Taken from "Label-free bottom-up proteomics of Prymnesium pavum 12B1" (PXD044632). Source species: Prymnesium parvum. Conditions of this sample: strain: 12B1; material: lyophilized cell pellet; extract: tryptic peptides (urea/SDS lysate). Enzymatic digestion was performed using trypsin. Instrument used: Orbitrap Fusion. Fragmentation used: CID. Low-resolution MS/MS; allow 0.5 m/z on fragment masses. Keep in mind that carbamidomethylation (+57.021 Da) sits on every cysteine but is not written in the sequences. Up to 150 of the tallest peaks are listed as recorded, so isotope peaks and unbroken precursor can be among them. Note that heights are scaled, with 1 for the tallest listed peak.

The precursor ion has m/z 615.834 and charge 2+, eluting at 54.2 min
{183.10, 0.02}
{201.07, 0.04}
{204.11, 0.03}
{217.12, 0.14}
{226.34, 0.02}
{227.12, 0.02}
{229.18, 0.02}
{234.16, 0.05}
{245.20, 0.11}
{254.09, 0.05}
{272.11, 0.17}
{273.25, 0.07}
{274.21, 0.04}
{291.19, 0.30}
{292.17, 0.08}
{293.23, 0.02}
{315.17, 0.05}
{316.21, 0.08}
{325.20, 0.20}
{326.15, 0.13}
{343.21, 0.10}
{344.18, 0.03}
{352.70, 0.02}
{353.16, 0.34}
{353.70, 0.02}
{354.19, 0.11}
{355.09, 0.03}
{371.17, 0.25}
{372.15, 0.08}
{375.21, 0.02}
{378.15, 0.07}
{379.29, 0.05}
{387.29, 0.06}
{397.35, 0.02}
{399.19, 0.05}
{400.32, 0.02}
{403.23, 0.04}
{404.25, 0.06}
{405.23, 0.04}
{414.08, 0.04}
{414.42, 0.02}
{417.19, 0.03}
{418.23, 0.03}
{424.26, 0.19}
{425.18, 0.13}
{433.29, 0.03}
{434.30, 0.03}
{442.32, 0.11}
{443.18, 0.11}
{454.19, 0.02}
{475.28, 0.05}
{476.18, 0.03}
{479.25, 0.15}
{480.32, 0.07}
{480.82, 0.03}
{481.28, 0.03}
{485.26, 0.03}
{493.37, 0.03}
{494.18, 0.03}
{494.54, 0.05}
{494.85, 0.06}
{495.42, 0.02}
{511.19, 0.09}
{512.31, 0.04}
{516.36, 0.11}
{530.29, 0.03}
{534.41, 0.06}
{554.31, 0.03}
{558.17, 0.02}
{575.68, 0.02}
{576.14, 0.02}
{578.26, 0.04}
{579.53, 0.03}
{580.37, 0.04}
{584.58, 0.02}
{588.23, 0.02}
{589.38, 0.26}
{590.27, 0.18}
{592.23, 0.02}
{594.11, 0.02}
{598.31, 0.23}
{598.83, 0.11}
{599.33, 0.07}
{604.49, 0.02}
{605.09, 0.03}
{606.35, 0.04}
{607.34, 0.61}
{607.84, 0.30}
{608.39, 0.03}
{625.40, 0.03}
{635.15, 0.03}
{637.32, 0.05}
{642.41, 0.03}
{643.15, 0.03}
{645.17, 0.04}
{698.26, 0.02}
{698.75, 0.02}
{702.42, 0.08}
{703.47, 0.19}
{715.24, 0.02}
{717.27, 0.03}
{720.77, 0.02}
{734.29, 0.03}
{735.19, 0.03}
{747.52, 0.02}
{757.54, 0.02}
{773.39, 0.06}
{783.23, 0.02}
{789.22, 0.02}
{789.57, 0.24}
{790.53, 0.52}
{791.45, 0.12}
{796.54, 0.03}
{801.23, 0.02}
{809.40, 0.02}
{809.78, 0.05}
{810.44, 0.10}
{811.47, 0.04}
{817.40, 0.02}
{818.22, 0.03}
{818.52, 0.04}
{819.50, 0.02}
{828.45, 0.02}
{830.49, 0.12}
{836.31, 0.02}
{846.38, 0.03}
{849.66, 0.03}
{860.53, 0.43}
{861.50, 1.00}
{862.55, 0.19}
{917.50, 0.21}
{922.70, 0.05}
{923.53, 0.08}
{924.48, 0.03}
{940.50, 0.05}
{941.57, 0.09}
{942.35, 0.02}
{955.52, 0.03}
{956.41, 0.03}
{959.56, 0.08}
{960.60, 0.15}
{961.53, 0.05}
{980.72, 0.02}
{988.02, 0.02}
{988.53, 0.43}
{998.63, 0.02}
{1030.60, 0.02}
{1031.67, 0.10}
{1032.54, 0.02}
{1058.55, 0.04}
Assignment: EAAVASINAIGSK 0.99
PTMs: none
Elemental formula: C52H91N15O19
Cleavages seen: 10 of 12
Protein match: Uncharacterized protein (AB1Y20_004969, A0AB34J568)
Location: 103-115
Protein's organism: Prymnesium parvum
Observed mass: 1229.653 Da
Residues the ladder does not order: E1-A2, S12-K13
Assigned peaks:
  234.16 y2
  291.19 y3
  404.25 y4
  475.28 y5
  589.38 y6
  702.42 y7
  789.57 y8
  860.53 y9
  959.56 y10
  1030.60 y11
  201.07 b2
  272.11 b3
  371.17 b4
  442.32 b5
  642.41 b7
  940.50 b10
  217.12 y2-NH3
  387.29 y4-NH3
  941.57 y10-H2O
  183.10 b2-H2O
  254.09 b3-H2O
  353.16 b4-H2O
  424.26 b5-H2O
  511.19 b6-H2O
  809.40 b9-H2O
  810.44 b9-NH3
  923.53 b10-NH3
  343.21 a4
  372.15 b4 13C
  512.31 b6-H2O 13C
  811.47 b9-NH3 13C
  924.48 b10-NH3 13C